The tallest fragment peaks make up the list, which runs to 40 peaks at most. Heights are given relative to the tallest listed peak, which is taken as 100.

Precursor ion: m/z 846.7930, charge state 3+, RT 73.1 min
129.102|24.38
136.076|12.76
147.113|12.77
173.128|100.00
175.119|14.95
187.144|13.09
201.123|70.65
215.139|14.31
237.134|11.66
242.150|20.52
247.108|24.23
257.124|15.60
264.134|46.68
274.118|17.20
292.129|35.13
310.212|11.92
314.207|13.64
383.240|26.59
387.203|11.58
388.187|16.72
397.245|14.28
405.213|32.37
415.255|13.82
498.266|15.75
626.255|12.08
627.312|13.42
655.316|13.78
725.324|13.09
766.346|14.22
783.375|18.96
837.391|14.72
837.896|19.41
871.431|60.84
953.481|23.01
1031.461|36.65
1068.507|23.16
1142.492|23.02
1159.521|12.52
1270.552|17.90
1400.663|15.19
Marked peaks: 129.102 = y1-H2O | 147.113 = y1 | 173.128 = a2 | 201.123 = b2 | 314.207 = b3 | 397.245 = b4-H2O | 415.255 = b4 | 655.316 = y5 | 766.346 = y6-NH3 | 783.375 = y6 | 953.481 = y8 | 1068.507 = y9
Ranking:
  TVLTLLDKLVNM[Oxidation]LDAVQENQHK (0.90)
Modified residues: oxidation on M12; Elemental formula: C110H188N30O36S; Monoisotopic mass: 2537.3523 Da; Error: +1.9 ppm; Matched intensity: 37%; Backbone bonds with an ion: 8 of 21; From protein: Caveolae-associated protein 2 (CAVIN2, O95810); Protein's organism: Homo sapiens; Measured neutral mass: 2537.357 Da

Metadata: The biological material was derived from Homo sapiens. The sample: clinical group: histologically normal; time: fetal; material: heart; extract: basic reversed-phase peptide fractionation; method: basic reversed-phase fractionation, LTQ Orbitrap Elite; fraction: 01. Fragmentation = HCD.